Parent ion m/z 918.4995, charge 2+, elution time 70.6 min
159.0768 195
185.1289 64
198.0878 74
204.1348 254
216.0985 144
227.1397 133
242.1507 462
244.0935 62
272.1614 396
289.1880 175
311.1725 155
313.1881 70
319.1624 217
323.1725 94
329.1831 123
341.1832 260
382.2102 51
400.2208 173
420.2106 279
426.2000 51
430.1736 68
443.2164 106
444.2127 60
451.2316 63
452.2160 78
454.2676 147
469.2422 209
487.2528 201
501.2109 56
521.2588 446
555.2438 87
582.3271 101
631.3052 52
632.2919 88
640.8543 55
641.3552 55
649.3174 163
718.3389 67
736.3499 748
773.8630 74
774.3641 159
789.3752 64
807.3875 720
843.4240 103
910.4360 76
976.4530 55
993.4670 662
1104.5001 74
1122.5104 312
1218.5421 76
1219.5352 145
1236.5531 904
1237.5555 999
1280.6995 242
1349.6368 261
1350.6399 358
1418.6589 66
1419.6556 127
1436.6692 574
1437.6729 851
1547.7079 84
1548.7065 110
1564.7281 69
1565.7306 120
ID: LAEELPSLTHLNLSGNK
Posterior probability: 60%
Could also be: other 40%
Neutral mass: 1834.984 Da
Peak annotations: 185.13 [b2]; 443.22 [b4]; 640.85 [y12^2+]; 641.36 [y12^2+ iso1]; 1280.70 [y12]
Looks chimeric with: SALQSINEWASQTTDGK, charge 2, m/z 918.45; its peaks: 159.08 [b2]; 204.13 [y2]; 272.16 [b3]; 319.16 [y3]; 400.22 [b4]; 420.21 [y4]; 487.25 [b5]; 521.26 [y5]; 649.32 [y6]; 736.35 [y7]; 807.39 [y8]; 843.42 [b8]; 993.47 [y9]; 1122.51 [y10]; 1236.55 [y11]; 1349.64 [y12]; 1436.67 [y13]; 1564.73 [y14]

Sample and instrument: The material is from Cricetulus griseus. Conditions of this sample: strain: CHO-K1GS (non-antibody producing); material: cell pellet; medium: CD FortiCHO with 4 mM L-glutamine; treatment: cycloheximide before harvest; dose: 100 µg/ml for 5 min; time: 96 h (exponential phase). Protease used: trypsin. Recorded with HCD fragmentation (instrument: Orbitrap Eclipse).